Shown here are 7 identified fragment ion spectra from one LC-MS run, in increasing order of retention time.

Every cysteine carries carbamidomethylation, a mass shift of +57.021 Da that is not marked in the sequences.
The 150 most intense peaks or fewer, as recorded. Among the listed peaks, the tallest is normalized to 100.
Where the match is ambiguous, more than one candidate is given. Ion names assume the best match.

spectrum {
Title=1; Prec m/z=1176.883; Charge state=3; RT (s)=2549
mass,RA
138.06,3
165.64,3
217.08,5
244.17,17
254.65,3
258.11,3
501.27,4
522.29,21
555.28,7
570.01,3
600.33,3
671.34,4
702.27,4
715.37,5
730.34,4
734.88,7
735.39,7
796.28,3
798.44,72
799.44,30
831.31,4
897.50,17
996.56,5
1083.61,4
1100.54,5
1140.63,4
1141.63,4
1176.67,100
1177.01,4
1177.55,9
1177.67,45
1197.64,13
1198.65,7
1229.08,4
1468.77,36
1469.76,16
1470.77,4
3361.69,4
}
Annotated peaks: 244.17 = y2 +PK, 501.27 = y4 +QE, 600.33 = y5 +V, 798.44 = y7 +PT, 897.50 = y8 +V, 996.56 = y9 +V, 1083.61 = y10 +S, 1140.63 = y11 +G, 1197.64 = y12 +G, 1468.77 = y15 +PSS, 734.88 = y15++, 217.08 = b2 +SE, 702.27 = b6, 831.31 = b7 +E, 258.11 = int(QE), 555.28 = int(PTVQE), 735.39 = y15++ isotope, 799.44 = y7 isotope, 1141.63 = y11 isotope, 1198.65 = y12 isotope, 1469.76 = y15 isotope, 1470.77 = y15 2nd isotope
ID: SENENQEQIEESKEQQEPSSGGSVVPTVQEPK via the M+1 peak
Est. probability: 0.90

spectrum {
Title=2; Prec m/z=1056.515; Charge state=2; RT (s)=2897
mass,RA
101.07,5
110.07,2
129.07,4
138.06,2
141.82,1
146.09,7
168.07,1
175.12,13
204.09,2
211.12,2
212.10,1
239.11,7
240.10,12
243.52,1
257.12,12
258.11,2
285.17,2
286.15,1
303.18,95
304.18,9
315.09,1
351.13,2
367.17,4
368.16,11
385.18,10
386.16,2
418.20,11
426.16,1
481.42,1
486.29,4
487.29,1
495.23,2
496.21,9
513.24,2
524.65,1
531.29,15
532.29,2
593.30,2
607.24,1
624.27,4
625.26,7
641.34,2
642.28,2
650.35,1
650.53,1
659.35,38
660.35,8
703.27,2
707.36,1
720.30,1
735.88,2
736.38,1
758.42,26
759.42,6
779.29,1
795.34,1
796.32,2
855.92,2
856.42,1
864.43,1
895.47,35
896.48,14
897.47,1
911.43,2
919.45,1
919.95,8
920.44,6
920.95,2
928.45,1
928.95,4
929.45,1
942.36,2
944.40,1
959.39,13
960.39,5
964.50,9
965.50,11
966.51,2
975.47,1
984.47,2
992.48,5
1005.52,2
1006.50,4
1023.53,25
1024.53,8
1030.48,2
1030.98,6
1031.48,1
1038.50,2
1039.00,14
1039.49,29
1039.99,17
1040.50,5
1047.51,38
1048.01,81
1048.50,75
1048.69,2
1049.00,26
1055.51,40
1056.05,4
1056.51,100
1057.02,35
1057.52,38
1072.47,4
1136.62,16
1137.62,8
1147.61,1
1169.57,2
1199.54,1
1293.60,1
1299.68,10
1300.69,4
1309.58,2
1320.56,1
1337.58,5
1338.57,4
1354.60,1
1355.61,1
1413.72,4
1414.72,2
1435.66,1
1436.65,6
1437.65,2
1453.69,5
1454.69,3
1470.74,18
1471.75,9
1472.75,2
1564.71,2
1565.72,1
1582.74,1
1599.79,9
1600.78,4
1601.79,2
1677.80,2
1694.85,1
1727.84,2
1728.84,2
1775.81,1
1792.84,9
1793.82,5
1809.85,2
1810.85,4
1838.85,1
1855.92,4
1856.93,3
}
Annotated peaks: 175.12 = y1 +R, 303.18 = y2 +Q, 418.20 = y3 +D, 531.29 = y4 +L, 659.35 = y5 +Q, 758.42 = y6 +V, 895.47 = y7 +H, 1023.53 = y8 +Q, 1136.62 = y9 +L, 1299.68 = y10 +Y, 1413.72 = y11 +N, 707.36 = y11++, 1470.74 = y12 +G, 735.88 = y12++, 1599.79 = y13 +E, 1727.84 = y14 +Q, 864.43 = y14++, 1855.92 = y15 +Q, 928.45 = y15++, 992.48 = y16++ +Q, 257.12 = b2 +QQ, 385.18 = b3 +Q, 513.24 = b4 +Q, 642.28 = b5 +E, 1354.60 = b11, 1453.69 = b12 +V, 1809.85 = b15 +QLD, 285.17 = y2-H2O, 286.15 = y2-NH3, 641.34 = y5-H2O, 1005.52 = y8-H2O, 1006.50 = y8-NH3, 855.92 = y14-NH3++, 919.45 = y15-H2O++, 919.95 = y15-NH3++, 239.11 = b2-H2O, 240.10 = b2-NH3, 367.17 = b3-H2O, 368.16 = b3-NH3, 495.23 = b4-H2O, 496.21 = b4-NH3, 624.27 = b5-H2O, 625.26 = b5-NH3, 795.34 = b7-H2O, 796.32 = b7-NH3, 959.39 = b8-NH3, 1072.47 = b9-NH3, 1199.54 = b10-H2O, 1337.58 = b11-NH3, 1436.65 = b12-NH3, 1564.71 = b13-NH3, 1677.80 = b14-NH3, 101.07 = a1, 1047.51 = precursor-H2O++, 1048.01 = precursor-NH3++, 1056.51 = precursor++, 258.11 = int(QE), 386.16 = int(QQE), 110.07 = Imm-H, 304.18 = y2 isotope, 532.29 = y4 isotope, 660.35 = y5 isotope, 736.38 = y12++ isotope, 759.42 = y6 isotope, 856.42 = y14-NH3++ isotope, 896.48 = y7 isotope, 920.44 = y15-NH3++ isotope, 920.95 = y15-NH3++ 2nd isotope, 960.39 = b8-NH3 isotope, 1024.53 = y8 isotope, 1048.50 = precursor-NH3++ isotope, 1049.00 = precursor-NH3++ 2nd isotope, 1057.02 = precursor++ isotope, 1057.52 = precursor++ 2nd isotope, 1137.62 = y9 isotope, 1300.69 = y10 isotope, 1355.61 = b11 isotope, 1414.72 = y11 isotope, 1437.65 = b12-NH3 isotope, 1454.69 = b12 isotope, 1471.75 = y12 isotope, 1472.75 = y12 2nd isotope, 1565.72 = b13-NH3 isotope, 1600.78 = y13 isotope, 1601.79 = y13 2nd isotope, 1728.84 = y14 isotope, 1810.85 = b15 isotope, 1856.93 = y15 isotope
ID: QQQQEGNYLQHVQLDQR
Est. probability: 0.99

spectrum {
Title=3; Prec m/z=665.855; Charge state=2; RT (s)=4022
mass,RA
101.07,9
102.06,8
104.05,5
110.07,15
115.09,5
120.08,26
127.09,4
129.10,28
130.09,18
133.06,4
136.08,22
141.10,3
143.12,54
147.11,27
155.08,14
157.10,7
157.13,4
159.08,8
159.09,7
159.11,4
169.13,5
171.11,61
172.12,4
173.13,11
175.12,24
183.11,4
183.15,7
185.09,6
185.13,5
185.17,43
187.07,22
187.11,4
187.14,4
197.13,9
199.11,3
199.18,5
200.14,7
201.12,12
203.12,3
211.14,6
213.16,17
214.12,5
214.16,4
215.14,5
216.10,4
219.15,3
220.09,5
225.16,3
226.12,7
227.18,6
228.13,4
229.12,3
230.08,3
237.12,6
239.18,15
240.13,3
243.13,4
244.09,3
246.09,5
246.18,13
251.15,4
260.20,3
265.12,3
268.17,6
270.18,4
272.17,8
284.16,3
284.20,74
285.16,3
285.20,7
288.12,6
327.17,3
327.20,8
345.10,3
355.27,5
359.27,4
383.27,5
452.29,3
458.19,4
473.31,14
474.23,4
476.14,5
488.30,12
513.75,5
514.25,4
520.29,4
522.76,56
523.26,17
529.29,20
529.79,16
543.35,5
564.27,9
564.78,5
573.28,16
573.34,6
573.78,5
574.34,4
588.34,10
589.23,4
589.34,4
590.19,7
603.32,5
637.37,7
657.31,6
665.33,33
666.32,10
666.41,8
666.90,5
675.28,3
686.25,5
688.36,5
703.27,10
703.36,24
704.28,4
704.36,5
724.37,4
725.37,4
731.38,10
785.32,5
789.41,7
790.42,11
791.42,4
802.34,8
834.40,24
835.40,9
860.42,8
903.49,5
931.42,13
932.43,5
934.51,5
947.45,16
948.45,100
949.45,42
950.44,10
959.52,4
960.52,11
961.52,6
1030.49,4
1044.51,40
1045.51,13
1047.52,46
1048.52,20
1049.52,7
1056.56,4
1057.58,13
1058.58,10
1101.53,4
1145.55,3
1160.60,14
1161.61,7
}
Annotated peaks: 147.11 = y1 +K, 246.18 = y2 +V, 359.27 = y3 +I, 473.31 = y4 +N, 588.34 = y5 +D, 703.36 = y6 +D, 834.40 = y7 +M, 948.45 = y8 +N, 1047.52 = y9 +V, 1160.60 = y10 +L, 171.11 = b2 +GI, 284.20 = b3 +L, 383.27 = b4 +V, 129.10 = y1-H2O, 130.09 = y1-NH3, 931.42 = y8-NH3, 1030.49 = y9-NH3, 143.12 = a2, 355.27 = a4, 327.20 = int(LVN), 345.10 = int(DDN), 458.19 = int(DDNI), 476.14 = int(NMDD), 104.05 = Imm-M, 172.12 = b2 isotope, 285.20 = b3 isotope, 589.34 = y5 isotope, 704.36 = y6 isotope, 835.40 = y7 isotope, 932.43 = y8-NH3 isotope, 949.45 = y8 isotope, 950.44 = y8 2nd isotope, 1048.52 = y9 isotope, 1049.52 = y9 2nd isotope, 1161.61 = y10 isotope
ID: GILVNMDDNIVK
Est. probability: 0.99

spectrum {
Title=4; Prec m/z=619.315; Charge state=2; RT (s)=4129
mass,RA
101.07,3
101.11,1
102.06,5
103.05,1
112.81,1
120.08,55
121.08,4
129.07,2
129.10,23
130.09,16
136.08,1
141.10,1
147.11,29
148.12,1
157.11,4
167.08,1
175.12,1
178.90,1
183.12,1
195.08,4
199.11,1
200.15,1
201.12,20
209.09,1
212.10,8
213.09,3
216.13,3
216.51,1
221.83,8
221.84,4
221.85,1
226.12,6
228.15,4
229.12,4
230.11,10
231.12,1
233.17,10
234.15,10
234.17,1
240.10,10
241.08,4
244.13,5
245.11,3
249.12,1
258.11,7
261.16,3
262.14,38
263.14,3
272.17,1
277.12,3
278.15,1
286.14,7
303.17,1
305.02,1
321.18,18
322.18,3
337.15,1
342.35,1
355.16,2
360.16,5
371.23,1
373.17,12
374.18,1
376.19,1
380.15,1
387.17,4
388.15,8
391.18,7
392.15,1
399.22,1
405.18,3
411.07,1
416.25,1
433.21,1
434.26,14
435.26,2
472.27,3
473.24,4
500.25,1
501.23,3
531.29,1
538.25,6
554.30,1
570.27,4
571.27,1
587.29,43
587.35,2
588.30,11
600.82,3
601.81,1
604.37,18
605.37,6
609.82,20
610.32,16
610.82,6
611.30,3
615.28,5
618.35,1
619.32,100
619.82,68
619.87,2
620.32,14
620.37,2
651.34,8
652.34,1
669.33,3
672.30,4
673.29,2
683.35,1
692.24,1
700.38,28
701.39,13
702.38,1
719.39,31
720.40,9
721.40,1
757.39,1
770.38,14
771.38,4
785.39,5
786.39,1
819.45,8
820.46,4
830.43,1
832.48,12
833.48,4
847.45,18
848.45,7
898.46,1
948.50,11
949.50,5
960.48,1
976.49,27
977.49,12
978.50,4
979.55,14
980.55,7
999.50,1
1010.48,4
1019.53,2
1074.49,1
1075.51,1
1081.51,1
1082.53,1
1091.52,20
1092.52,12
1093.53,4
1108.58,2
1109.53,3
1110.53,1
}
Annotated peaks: 147.11 = y1 +K, 234.15 = y2 +S, 321.18 = y3 +S, 434.26 = y4 +L, 604.37 = y6 +GI, 719.39 = y7 +D, 832.48 = y8 +I, 979.55 = y9 +F, 1108.58 = y10 +E, 258.11 = b2 +QE, 405.18 = b3 +F, 129.10 = y1-H2O, 130.09 = y1-NH3, 216.13 = y2-H2O, 303.17 = y3-H2O, 416.25 = y4-H2O, 240.10 = b2-H2O, 241.08 = b2-NH3, 387.17 = b3-H2O, 388.15 = b3-NH3, 500.25 = b4-H2O, 501.23 = b4-NH3, 615.28 = b5-H2O, 672.30 = b6-H2O, 785.39 = b7-H2O, 898.46 = b8-H2O, 101.07 = a1, 230.11 = a2, 609.82 = precursor-H2O++, 201.12 = int(LS), 229.12 = int(ID), 233.17 = int(FI-CO), 249.12 = int(EF-CO), 261.16 = int(FI), 277.12 = int(EF), 286.14 = int(IDG), 371.23 = int(GILS), 376.19 = int(FID), 399.22 = int(IDGI), 433.21 = int(FIDG), 101.11 = Imm-K, 102.06 = Imm-E, 120.08 = Imm-F, 121.08 = Imm-F isotope, 148.12 = y1 isotope, 231.12 = a2 isotope, 234.17 = int(FI-CO) isotope, 322.18 = y3 isotope, 435.26 = y4 isotope, 605.37 = y6 isotope, 610.32 = precursor-H2O++ isotope, 610.82 = precursor-H2O++ 2nd isotope, 720.40 = y7 isotope, 721.40 = y7 2nd isotope, 786.39 = b7-H2O isotope, 833.48 = y8 isotope, 980.55 = y9 isotope
ID: QEFIDGILSSK via the M+1 peak
Est. probability: 0.90

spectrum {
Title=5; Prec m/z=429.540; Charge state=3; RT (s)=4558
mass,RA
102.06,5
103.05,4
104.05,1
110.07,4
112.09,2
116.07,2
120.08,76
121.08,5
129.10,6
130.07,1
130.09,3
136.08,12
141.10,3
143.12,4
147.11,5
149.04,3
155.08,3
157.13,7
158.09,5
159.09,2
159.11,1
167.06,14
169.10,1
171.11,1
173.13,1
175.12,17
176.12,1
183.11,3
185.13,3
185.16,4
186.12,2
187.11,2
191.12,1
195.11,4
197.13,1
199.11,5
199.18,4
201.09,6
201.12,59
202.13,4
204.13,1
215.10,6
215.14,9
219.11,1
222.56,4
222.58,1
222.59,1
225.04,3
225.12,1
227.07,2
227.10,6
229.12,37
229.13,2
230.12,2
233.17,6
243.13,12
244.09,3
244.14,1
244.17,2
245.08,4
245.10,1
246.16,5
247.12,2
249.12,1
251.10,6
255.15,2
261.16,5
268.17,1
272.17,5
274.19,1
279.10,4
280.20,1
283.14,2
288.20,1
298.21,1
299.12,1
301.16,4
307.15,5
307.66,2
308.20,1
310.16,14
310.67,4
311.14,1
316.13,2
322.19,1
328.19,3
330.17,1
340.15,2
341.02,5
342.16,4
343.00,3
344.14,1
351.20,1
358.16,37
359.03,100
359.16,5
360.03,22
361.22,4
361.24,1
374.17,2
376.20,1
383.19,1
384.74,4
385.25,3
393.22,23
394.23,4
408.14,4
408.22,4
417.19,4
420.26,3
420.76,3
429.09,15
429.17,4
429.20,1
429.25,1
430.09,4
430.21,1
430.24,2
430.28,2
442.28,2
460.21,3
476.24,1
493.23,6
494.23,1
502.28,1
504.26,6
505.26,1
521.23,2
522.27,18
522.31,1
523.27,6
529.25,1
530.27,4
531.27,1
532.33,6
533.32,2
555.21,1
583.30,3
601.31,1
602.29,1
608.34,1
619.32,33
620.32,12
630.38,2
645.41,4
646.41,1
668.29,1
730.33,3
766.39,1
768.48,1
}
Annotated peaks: 175.12 = y1 +R, 246.16 = y2 +A, 393.22 = y3 +F, 522.27 = y4 +E, 619.32 = y5 +P, 310.16 = y5++, 766.39 = y6 +F, 243.13 = b2 +IE, 358.16 = b3 +D, 521.23 = b4 +Y, 668.29 = b5 +F, 158.09 = y1-NH3, 229.13 = y2-NH3, 376.20 = y3-NH3, 504.26 = y4-H2O, 601.31 = y5-H2O, 602.29 = y5-NH3, 301.16 = y5-H2O++, 225.12 = b2-H2O, 340.15 = b3-H2O, 215.14 = a2, 330.17 = a3, 493.23 = a4, 374.17 = int(FPE), 408.14 = int(EDY), 555.21 = int(EDYF), 102.06 = Imm-E, 112.09 = Imm-R-NH3, 120.08 = Imm-F, 136.08 = Imm-Y, 121.08 = Imm-F isotope, 176.12 = y1 isotope, 244.14 = b2 isotope, 310.67 = y5++ isotope, 359.16 = b3 isotope, 394.23 = y3 isotope, 494.23 = a4 isotope, 505.26 = y4-H2O isotope, 523.27 = y4 isotope, 620.32 = y5 isotope
ID: IEDYFPEFAR
Est. probability: 0.99

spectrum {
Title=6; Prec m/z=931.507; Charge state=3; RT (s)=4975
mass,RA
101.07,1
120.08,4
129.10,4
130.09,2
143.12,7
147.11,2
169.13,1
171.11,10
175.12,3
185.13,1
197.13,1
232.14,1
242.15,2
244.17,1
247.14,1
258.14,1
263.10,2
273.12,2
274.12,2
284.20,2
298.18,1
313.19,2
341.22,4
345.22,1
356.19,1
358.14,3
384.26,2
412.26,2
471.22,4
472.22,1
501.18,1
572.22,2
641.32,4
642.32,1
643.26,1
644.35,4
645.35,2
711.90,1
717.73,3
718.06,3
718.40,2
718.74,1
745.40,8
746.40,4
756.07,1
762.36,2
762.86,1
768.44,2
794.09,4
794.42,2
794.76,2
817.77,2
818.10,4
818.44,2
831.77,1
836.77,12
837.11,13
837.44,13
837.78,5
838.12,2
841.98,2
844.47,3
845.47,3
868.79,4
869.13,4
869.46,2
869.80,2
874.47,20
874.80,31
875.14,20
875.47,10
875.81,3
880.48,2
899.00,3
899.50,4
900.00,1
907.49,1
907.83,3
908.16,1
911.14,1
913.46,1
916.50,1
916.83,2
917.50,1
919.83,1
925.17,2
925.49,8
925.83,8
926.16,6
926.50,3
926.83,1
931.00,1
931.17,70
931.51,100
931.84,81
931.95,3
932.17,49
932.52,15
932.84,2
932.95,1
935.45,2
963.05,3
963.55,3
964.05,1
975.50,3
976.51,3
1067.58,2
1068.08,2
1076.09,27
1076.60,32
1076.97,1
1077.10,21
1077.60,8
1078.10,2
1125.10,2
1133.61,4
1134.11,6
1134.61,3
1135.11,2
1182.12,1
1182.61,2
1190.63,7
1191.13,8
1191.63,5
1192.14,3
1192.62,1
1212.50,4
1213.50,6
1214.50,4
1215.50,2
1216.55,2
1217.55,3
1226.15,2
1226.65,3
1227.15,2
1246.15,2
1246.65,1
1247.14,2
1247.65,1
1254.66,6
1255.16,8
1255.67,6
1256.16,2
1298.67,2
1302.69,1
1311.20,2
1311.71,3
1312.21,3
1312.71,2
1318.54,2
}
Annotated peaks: 175.12 = y1 +R, 880.48 = y8, 711.90 = y13++, 768.44 = y14++ +L, 841.98 = y15++ +F, 899.00 = y16++ +N, 963.05 = y17++ +K, 1076.09 = y19++ +PE, 1133.61 = y20++ +D, 1190.63 = y21++ +N, 1226.15 = y22++ +A, 1254.66 = y23++ +G, 836.77 = y23+++, 1311.20 = y24++ +L, 874.47 = y24+++, 907.49 = y25+++ +V, 171.11 = b2 +AV, 284.20 = b3 +L, 341.22 = b4 +G, 412.26 = b5 +A, 641.32 = b7 +ND, 1067.58 = y19-NH3++, 1125.10 = y20-NH3++, 1182.12 = y21-NH3++, 1246.15 = y23-NH3++, 1302.69 = y24-NH3++, 143.12 = a2, 384.26 = a5, 925.17 = precursor-H2O+++, 925.49 = precursor-NH3+++, 931.17 = precursor+++, 185.13 = int(AI), 242.15 = int(LGA), 258.14 = int(EK), 356.19 = int(LGAN), 358.14 = int(GAND), 120.08 = Imm-F, 642.32 = b7 isotope, 837.11 = y23+++ isotope, 837.44 = y23+++ 2nd isotope, 837.78 = y23+++ 3rd isotope, 874.80 = y24+++ isotope, 875.14 = y24+++ 2nd isotope, 875.47 = y24+++ 3rd isotope, 899.50 = y16++ isotope, 900.00 = y16++ 2nd isotope, 907.83 = y25+++ isotope, 908.16 = y25+++ 2nd isotope, 925.83 = precursor-NH3+++ isotope, 926.16 = precursor-NH3+++ 2nd isotope, 926.50 = precursor-NH3+++ 3rd isotope, 931.51 = precursor+++ isotope, 931.84 = precursor+++ 2nd isotope, 932.17 = precursor+++ 3rd isotope, 963.55 = y17++ isotope, 964.05 = y17++ 2nd isotope, 1068.08 = y19-NH3++ isotope, 1076.60 = y19++ isotope, 1077.10 = y19++ 2nd isotope, 1077.60 = y19++ 3rd isotope, 1134.11 = y20++ isotope, 1134.61 = y20++ 2nd isotope, 1135.11 = y20++ 3rd isotope, 1182.61 = y21-NH3++ isotope, 1191.13 = y21++ isotope, 1191.63 = y21++ 2nd isotope, 1192.14 = y21++ 3rd isotope, 1226.65 = y22++ isotope, 1227.15 = y22++ 2nd isotope, 1246.65 = y23-NH3++ isotope, 1255.16 = y23++ isotope, 1255.67 = y23++ 2nd isotope, 1256.16 = y23++ 3rd isotope, 1311.71 = y24++ isotope, 1312.21 = y24++ 2nd isotope, 1312.71 = y24++ 3rd isotope
ID: AVLGANDPEKNFLTTAIRPHGIFGPR via the M+1 peak
Est. probability: 0.90

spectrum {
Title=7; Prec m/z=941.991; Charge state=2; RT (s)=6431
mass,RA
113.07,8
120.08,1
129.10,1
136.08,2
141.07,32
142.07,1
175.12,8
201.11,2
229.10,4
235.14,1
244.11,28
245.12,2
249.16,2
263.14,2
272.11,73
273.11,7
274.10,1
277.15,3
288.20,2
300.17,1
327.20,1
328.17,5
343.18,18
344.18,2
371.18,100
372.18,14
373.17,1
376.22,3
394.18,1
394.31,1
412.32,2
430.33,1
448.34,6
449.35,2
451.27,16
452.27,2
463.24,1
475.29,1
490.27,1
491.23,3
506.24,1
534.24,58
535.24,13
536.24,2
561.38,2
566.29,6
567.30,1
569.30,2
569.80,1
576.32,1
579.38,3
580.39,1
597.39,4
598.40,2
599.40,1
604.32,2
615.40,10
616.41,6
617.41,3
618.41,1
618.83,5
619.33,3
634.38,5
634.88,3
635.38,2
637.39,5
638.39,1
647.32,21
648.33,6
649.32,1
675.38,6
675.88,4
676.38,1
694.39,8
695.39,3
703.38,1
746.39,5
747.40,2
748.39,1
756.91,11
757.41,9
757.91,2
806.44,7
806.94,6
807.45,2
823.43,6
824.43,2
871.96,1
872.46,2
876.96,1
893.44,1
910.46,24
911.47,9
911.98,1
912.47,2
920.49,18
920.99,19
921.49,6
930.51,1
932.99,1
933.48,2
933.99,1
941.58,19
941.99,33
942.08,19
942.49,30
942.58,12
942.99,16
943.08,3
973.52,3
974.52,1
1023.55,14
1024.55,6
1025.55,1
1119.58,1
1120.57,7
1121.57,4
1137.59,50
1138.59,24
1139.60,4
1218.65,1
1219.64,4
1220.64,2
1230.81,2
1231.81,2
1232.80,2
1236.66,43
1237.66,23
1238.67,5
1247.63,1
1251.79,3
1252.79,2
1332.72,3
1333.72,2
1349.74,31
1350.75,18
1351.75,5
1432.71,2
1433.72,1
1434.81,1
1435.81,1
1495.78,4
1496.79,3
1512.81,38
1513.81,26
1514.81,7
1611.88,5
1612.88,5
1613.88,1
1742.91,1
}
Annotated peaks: 175.12 = y1 +R, 288.20 = y2 +I, 451.27 = y3 +Y, 566.29 = y4 +D, 694.39 = y5 +K, 823.43 = y6 +E, 910.46 = y7 +S, 1023.55 = y8 +L, 1137.59 = y9 +N, 569.30 = y9++, 1236.66 = y10 +V, 618.83 = y10++, 1349.74 = y11 +L, 675.38 = y11++, 1512.81 = y12 +Y, 756.91 = y12++, 1611.88 = y13 +V, 806.44 = y13++, 1742.91 = y14 +M, 871.96 = y14++, 141.07 = b1 +[+43.0058]-P, 272.11 = b2 +M, 371.18 = b3 +V, 534.24 = b4 +Y, 647.32 = b5 +L, 746.39 = b6 +V, 973.52 = b8 +NL, 1432.71 = b12, 893.44 = y7-NH3, 1119.58 = y9-H2O, 1120.57 = y9-NH3, 1218.65 = y10-H2O, 1219.64 = y10-NH3, 1332.72 = y11-NH3, 1495.78 = y12-NH3, 113.07 = a1, 244.11 = a2, 343.18 = a3, 506.24 = a4, 932.99 = precursor-H2O++, 933.48 = precursor-NH3++, 941.99 = precursor++, 235.14 = int(VY-CO), 249.16 = int(YL-CO), 263.14 = int(VY), 277.15 = int(YL), 327.20 = int(LVN), 373.17 = int(EKD), 376.22 = int(VYL), 394.18 = int(MVY), 475.29 = int(VYLV), 490.27 = int(YLVN), 136.08 = Imm-Y, 142.07 = b1 isotope, 245.12 = a2 isotope, 273.11 = b2 isotope, 344.18 = a3 isotope, 372.18 = b3 isotope, 452.27 = y3 isotope, 535.24 = b4 isotope, 536.24 = b4 2nd isotope, 567.30 = y4 isotope, 569.80 = y9++ isotope, 619.33 = y10++ isotope, 648.33 = b5 isotope, 649.32 = b5 2nd isotope, 675.88 = y11++ isotope, 676.38 = y11++ 2nd isotope, 695.39 = y5 isotope, 747.40 = b6 isotope, 748.39 = b6 2nd isotope, 757.41 = y12++ isotope, 757.91 = y12++ 2nd isotope, 806.94 = y13++ isotope, 807.45 = y13++ 2nd isotope, 824.43 = y6 isotope, 872.46 = y14++ isotope, 911.47 = y7 isotope, 912.47 = y7 2nd isotope, 933.99 = precursor-NH3++ isotope, 942.49 = precursor++ isotope, 942.99 = precursor++ 2nd isotope, 974.52 = b8 isotope, 1024.55 = y8 isotope, 1025.55 = y8 2nd isotope, 1121.57 = y9-NH3 isotope, 1138.59 = y9 isotope, 1139.60 = y9 2nd isotope, 1220.64 = y10-NH3 isotope, 1237.66 = y10 isotope, 1238.67 = y10 2nd isotope, 1333.72 = y11-NH3 isotope, 1350.75 = y11 isotope, 1351.75 = y11 2nd isotope, 1433.72 = b12 isotope, 1496.79 = y12-NH3 isotope, 1513.81 = y12 isotope, 1514.81 = y12 2nd isotope, 1612.88 = y13 isotope, 1613.88 = y13 2nd isotope
ID: [+43.0058]-PMVYLVNLSEKDYIR
Est. probability: 0.99

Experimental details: organism=Homo sapiens. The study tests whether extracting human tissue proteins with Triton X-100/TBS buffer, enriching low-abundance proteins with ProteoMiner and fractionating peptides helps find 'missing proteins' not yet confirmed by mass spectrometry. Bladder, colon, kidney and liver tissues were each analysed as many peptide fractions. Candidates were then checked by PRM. Sample conditions: material: bladder tissue; method: LC-MS/MS, Q Exactive HF. The protease here was trypsin. Fragmentation used: HCD.